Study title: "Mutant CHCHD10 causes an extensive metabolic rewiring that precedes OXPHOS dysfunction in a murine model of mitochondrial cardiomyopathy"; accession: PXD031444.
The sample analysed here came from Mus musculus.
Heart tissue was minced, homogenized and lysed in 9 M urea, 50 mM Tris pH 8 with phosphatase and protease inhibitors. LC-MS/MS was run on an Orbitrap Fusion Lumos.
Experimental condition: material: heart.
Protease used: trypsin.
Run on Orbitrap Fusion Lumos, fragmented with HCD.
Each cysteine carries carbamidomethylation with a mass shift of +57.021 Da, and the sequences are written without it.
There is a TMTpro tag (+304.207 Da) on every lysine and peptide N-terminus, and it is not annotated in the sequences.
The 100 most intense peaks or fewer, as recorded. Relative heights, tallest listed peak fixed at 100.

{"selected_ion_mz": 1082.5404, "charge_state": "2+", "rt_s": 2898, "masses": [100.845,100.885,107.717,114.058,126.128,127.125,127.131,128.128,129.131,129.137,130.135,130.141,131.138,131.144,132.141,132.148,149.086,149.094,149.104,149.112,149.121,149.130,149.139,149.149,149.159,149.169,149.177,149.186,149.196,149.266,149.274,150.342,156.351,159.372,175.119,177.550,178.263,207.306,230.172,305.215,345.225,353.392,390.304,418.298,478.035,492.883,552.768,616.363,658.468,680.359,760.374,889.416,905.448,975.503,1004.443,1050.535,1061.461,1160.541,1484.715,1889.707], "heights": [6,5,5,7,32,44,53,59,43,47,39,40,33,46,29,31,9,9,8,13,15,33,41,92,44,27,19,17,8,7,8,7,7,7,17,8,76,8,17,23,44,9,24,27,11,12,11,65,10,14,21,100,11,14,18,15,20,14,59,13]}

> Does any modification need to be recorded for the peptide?
Yes, it bears oxidation on M2 and deamidation on N9.

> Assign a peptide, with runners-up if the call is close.
IM[Oxidation]DPNIVGN[Deamidated]EHYDVAR (secure, 99%)

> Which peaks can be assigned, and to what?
{"175.119": "y1", "345.225": "y3", "760.374": "y6", "889.416": "y7", "1004.443": "y8", "1061.461": "y9", "1160.541": "y10", "1484.715": "y13", "418.298": "b1", "680.359": "b3", "616.363": "b3-CH4SO", "390.304": "a1", "1050.535": "prec-CH4SO^2", "305.215": "tag ion", "126.128": "reporter ion", "127.125": "reporter ion", "127.131": "reporter ion", "128.128": "reporter ion", "129.131": "reporter ion", "129.137": "reporter ion", "130.135": "reporter ion", "130.141": "reporter ion", "131.138": "reporter ion", "131.144": "reporter ion", "132.141": "reporter ion", "132.148": "reporter ion"}

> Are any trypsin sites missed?
Count: 0.

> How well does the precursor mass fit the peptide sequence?
By calculation the m/z is 1082.5368, which means an error of +3.3 ppm.

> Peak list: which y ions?
y1, y3, y6, y7, y8, y9, y10 and y13.

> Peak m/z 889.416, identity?
You are looking at y7 at m/z 889.416, which corresponds to the last 7 residues (EHYDVAR), charge 1+.